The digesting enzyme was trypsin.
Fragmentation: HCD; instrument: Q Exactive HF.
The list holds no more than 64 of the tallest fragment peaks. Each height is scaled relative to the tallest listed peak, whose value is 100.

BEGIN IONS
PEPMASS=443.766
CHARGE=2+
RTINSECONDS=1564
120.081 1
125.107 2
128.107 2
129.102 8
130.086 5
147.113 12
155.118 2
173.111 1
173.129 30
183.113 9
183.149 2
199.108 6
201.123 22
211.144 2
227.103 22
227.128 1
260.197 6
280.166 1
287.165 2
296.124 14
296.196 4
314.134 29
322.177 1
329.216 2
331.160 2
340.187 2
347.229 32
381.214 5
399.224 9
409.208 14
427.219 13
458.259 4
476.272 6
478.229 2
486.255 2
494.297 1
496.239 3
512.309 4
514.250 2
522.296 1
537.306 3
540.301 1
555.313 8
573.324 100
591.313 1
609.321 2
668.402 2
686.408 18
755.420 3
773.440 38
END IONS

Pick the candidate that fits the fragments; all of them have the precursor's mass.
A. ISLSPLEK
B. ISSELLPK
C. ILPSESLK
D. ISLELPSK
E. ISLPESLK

E, peptide ISLPESLK. Per candidate, the matched b and y ions number 6 for A, 4 for B, 6 for C, 6 for D and 10 for E.

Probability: 0.99
Explained peaks:
129.102: y1-18
130.086: y1-17
147.113: y1
173.129: a2
183.113: b2-18
183.149: internal LP-28
199.108: internal PE-28
201.123: b2
211.144: internal LP
227.103: internal PE
260.197: y2
287.165: y5^2
296.124: internal PES-18
296.196: b3-18
314.134: internal PES
322.177: internal LPE-18
329.216: y3-18
340.187: internal LPE
347.229: y3
427.219: internal SLPE
458.259: y4-18
476.272: y4
512.309: a5
522.296: b5-18
540.301: b5
555.313: y5-18
573.324: y5
609.321: b6-18
668.402: y6-18
686.408: y6
773.440: y7